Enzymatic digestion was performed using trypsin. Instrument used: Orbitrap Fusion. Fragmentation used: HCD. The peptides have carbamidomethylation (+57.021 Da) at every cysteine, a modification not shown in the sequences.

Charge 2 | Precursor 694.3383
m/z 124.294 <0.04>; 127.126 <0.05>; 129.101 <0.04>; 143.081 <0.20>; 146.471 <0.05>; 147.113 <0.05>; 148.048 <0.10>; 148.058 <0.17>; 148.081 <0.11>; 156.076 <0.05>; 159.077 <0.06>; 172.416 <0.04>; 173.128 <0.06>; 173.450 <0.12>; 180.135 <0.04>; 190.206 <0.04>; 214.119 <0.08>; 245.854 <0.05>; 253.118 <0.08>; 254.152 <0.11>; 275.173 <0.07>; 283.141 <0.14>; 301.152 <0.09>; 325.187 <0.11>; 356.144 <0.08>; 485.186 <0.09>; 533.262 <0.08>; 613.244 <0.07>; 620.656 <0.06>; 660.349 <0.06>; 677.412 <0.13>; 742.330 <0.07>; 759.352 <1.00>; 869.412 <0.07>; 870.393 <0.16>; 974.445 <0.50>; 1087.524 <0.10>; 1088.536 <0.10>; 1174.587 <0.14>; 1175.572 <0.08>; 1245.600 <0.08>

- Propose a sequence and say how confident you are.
  - AAASLSQPEEEQK: 0.99

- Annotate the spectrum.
  147.113  y1
275.173  y2
533.262  y4
759.352  y6
974.445  y8
1087.524  y9
1245.600  y11
143.081  b2
214.119  b3
301.152  b4
129.101  y1-H2O
742.330  y6-NH3
869.412  y7-H2O
870.393  y7-NH3
283.141  b4-H2O
159.077  int(AS)
356.144  int(PEE)
485.186  int(PEEE)
613.244  int(PEEEQ)
1088.536  y9 iso1